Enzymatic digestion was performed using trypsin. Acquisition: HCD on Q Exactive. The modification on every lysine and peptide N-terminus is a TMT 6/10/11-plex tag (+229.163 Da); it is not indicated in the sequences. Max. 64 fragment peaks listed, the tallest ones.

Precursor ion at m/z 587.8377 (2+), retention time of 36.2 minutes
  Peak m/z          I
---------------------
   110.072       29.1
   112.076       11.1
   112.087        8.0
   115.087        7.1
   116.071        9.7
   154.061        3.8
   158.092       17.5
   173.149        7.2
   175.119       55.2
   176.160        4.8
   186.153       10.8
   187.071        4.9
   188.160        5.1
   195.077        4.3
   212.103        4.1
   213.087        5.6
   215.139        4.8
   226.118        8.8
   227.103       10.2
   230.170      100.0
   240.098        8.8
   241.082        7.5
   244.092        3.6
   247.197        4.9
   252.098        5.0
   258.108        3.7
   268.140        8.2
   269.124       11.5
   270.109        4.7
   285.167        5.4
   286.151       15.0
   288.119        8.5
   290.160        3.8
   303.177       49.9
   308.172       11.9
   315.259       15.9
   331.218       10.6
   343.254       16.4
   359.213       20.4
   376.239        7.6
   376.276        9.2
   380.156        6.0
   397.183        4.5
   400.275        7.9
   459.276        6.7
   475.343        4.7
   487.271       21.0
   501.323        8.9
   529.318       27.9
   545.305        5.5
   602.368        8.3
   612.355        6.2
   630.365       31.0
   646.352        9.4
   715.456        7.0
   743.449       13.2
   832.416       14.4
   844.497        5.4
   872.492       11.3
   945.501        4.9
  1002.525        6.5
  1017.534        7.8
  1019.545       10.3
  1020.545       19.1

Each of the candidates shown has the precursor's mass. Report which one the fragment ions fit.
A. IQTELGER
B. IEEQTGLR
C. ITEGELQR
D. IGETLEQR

D; IGETLEQR. Totals of matched b and y ions: 3 for A, 3 for B, 7 for C and 11 for D.

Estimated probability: 0.99
Peak identities:
230.170,cleaved tag
175.119,y(1)
303.177,y(2)
630.365,b(4)
529.318,b(3)
158.092,y(1)-NH3
343.254,b(1)
315.259,a(1)
286.151,y(2)-NH3
832.416,y(7)
743.449,b(5)
872.492,b(6)
646.352,y(5)
501.323,a(3)
288.119,internal GET
602.368,a(4)
112.087,immonium R-NH3
400.275,b(2)
715.456,a(5)
612.355,b(4)-H2O
545.305,y(4)
844.497,a(6)
285.167,y(2)-H2O
270.109,internal GET-H2O